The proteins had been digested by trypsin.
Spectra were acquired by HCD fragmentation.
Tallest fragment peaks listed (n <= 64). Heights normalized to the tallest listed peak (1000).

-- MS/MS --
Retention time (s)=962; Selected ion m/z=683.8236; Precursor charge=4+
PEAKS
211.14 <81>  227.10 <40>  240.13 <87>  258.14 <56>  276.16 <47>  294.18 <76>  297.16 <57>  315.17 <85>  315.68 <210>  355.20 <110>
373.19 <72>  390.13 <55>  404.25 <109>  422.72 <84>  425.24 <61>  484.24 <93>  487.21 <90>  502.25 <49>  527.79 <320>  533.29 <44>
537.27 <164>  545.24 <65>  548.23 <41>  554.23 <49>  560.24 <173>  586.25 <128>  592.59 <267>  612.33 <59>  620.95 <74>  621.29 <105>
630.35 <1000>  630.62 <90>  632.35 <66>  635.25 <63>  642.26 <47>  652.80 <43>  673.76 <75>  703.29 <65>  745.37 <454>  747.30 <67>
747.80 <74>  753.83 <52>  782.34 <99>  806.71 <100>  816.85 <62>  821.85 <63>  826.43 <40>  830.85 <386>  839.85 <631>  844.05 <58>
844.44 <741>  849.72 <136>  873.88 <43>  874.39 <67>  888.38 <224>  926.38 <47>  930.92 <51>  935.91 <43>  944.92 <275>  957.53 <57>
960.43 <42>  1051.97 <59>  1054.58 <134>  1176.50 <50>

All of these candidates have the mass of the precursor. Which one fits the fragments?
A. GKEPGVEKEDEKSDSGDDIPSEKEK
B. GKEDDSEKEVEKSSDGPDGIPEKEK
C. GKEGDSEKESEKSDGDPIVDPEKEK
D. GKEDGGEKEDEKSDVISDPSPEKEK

Which one? C, GKEGDSEKESEKSDGDPIVDPEKEK. Number of matched b and y ions: 6 for A, 9 for B, 28 for C and 10 for D.

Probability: 0.99
Assigned peaks:
  211.14 internal-PI
  227.10 internal-PE
  258.14 y2-H2O
  276.16 y2
  297.16 b3-H2O
  315.17 b3
  315.68 y5²⁺
  355.20 internal-PEK
  373.19 y6²⁺
  404.25 y3
  422.72 y7²⁺
  425.24 internal-DPIV
  484.24 internal-PEKE
  487.21 b5
  527.79 y9²⁺
  533.29 y4
  560.24 b16³⁺
  592.59 b17³⁺
  612.33 y5-H2O
  630.35 y5
  652.80 b12²⁺
  703.29 b7
  745.37 y6
  753.83 b14²⁺
  782.34 b15²⁺
  806.71 y22³⁺
  826.43 y7-H2O
  830.85 b16-H2O²⁺
  839.85 b16²⁺
  844.44 y7
  849.72 y23³⁺
  888.38 b17²⁺
  935.91 b18-H2O²⁺
  944.92 b18²⁺
  957.53 y8
  960.43 b9
  1051.97 b20²⁺
  1054.58 y9
  1176.50 b11